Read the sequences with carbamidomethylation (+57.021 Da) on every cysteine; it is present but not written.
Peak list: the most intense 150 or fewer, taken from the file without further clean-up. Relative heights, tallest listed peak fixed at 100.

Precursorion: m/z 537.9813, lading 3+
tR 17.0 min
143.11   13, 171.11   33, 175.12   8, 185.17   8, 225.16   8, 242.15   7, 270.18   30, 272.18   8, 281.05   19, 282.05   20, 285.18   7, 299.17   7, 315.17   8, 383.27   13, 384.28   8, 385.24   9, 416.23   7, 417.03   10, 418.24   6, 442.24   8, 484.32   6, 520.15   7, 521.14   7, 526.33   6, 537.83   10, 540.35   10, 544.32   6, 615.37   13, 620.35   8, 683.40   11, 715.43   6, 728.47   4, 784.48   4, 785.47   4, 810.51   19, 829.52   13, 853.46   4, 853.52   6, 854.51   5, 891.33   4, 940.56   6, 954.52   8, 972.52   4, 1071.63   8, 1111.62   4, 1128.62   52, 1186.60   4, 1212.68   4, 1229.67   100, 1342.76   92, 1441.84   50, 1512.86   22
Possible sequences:
#1 VAVITGGGSGIGLAAGRR	highly likely
PTMs: none | Bonds covered: 7 of 17 | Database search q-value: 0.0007 | Neutral mass: 1610.922 Da | Stretches of unproven order: G7-R17
Annotation:
ion	m/z
y14	1229.67
y15	1342.76
y13	1128.62
y16	1441.84
b2	171.11
b3	270.18
y17	1512.86
b4	383.27
y14++	615.37
y7-NH3	683.40
y12	1071.63
y1	175.12
GSGI internal	315.17
y4-NH3	442.24
GLA internal	242.15
b5	484.32
y9-NH3	853.52
y10-NH3	940.56
y13-NH3	1111.62
y14-NH3	1212.68

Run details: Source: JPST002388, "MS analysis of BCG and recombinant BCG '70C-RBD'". For digestion, trypsin was used. Measured on TripleTOF 5600.